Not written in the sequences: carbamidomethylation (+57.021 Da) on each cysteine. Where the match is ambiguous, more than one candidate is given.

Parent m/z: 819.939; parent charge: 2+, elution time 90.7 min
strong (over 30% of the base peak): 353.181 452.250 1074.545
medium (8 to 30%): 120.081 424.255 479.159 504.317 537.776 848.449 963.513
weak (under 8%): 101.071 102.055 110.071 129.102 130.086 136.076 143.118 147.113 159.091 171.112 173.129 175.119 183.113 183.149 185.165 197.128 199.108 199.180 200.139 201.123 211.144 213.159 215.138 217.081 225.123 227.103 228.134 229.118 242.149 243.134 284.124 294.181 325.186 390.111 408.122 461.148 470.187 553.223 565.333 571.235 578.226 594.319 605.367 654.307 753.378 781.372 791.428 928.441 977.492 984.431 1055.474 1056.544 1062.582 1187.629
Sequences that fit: {"(-17.03)-QIQVLPEGGETPIFK": "confident, 99%"}
Modifications: cyclisation to pyroglutamate on the N-terminus
Cleavages seen: 11 of 14
Protein match: Scinderin (SCIN, Q9Y6U3)
Residues: 327-341
Measured neutral mass: 1637.863 Da
Residues the ladder does not order: Q1-I2, G9-E10, P12-I13
Identified fragments: 101.071 imm(Q), 102.055 imm(E), 120.081 imm(F), 129.102 y1-H2O, 130.086 y1-NH3, 147.113 y1, 171.112 int TP-CO, 183.149 int LP-CO, 185.165 int VL-CO, 197.128 a2, 199.108 int TP, 200.139 int QV-CO, 211.144 int LP, 213.159 int VL, 225.123 b2, 227.103 int PE, 228.134 int QV, 242.149 int IQ, 284.124 int PEG, 294.181 y2, 325.186 a3, 353.181 b3, 424.255 a4, 452.250 b4, 470.187 int PEGGE, 504.317 y4, 537.776 y10++, 565.333 b5, 571.235 int PEGGET, 594.319 y11++, 605.367 y5, 791.428 b7, 848.449 b8, 977.492 y9, 1056.544 y10-H2O, 1074.545 y10, 1187.629 y11

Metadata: In terms of species, the sample is from Homo sapiens. Conditions of this sample: material: saliva; clinical group: healthy; fraction: 8. Fragmentation was carried out by HCD.